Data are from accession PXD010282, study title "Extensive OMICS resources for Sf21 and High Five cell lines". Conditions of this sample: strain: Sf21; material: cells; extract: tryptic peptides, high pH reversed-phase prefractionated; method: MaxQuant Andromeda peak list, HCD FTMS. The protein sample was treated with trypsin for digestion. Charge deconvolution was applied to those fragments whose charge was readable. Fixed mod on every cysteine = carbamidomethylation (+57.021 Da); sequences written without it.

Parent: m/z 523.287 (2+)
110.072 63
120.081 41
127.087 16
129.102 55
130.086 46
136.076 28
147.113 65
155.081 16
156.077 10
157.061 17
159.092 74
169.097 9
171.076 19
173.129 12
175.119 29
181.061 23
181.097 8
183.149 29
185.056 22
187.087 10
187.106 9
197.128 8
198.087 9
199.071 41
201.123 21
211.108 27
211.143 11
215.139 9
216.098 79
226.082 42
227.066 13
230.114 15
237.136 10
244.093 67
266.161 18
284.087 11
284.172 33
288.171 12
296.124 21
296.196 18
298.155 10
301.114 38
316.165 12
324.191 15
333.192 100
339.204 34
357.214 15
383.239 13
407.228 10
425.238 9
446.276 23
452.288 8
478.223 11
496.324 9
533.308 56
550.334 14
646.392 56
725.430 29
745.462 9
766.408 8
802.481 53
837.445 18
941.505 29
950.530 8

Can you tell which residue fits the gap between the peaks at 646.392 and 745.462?
The separation is 99.070, consistent with valine (V) at residue mass 99.068.

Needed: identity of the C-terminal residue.
Lysine (K).

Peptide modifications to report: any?
None to report.

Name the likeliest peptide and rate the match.
NEGVLSLWK - firm, 99%

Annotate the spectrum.
m/z 129.102: y1-H2O
m/z 130.086: y1-NH3
m/z 147.113: y1
m/z 159.092: imm(W)
m/z 173.129: int LS-CO
m/z 201.123: int LS
m/z 216.098: a2
m/z 226.082: b2-H2O
m/z 227.066: b2-NH3
m/z 244.093: b2
m/z 284.087: b3-NH3
m/z 301.114: b3
m/z 316.165: y2-NH3
m/z 333.192: y2
m/z 357.214: int GVLS
m/z 446.276: y3
m/z 533.308: y4
m/z 646.392: y5
m/z 745.462: y6
m/z 802.481: y7

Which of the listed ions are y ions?
y1, y2, y3, y4, y5, y6 and y7.

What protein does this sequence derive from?
Mitochondrial 2-oxoglutarate/malate carrier protein (LOC118271793, A0A9R0ETY8, Spodoptera frugiperda), residues 256 to 264 (not unique: other genes encoding it, 1).

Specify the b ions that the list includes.
b2 and b3.

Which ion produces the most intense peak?
m/z 333.192 = y2; the last 2 residues (WK), charge 1+.